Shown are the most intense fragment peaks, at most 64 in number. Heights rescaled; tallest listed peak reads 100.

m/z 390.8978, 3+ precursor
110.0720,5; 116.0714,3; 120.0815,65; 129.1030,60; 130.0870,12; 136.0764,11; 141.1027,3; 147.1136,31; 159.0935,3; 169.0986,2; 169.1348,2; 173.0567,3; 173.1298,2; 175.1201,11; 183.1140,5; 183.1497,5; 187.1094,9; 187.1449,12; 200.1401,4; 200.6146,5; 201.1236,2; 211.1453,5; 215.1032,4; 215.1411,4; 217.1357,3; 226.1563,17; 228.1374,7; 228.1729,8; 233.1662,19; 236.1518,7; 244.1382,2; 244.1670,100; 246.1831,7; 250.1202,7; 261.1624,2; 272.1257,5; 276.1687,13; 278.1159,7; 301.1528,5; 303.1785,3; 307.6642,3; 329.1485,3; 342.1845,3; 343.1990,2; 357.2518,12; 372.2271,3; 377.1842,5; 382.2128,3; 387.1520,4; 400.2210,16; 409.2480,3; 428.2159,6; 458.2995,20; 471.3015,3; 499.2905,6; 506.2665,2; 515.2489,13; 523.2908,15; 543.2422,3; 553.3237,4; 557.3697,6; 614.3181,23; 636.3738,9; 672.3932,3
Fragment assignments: y1-H2O (129.1030), y1-NH3 (130.0870), y1 (147.1136), b4++ (200.6146), b2-NH3 (211.1453), y2-H2O (226.1563), b2 (228.1729), y2 (244.1670), int GDV (272.1257), int KGD (301.1528), b6++ (307.6642), y3 (357.2518), a4 (372.2271), b4-H2O (382.2128), int GDVD (387.1520), b4 (400.2210), y4 (458.2995), b5 (499.2905), y5 (557.3697), b6 (614.3181), y6 (672.3932)
Possible peptides: {"VKGDVDVTLPK": "near certain, 98%"}
PTMs: none; Molecular formula: C52H91N13O17; Matched intensity: 53%; Cleavages seen: 8 of 10; Organism: Homo sapiens; Order not fixed by the main ion series: V1-K2, G3-D4

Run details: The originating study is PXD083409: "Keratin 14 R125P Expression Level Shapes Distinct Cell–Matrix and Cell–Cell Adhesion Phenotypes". The biological material was derived from Homo sapiens. Experimental condition: material: integrin adhesion complexes from keratinocytes; time: 72 h culture; extract: DTBP-crosslinked integrin adhesion complex isolation, in-gel trypsin digestion. Protein digestion was performed with trypsin. Instrument | Q Exactive HF.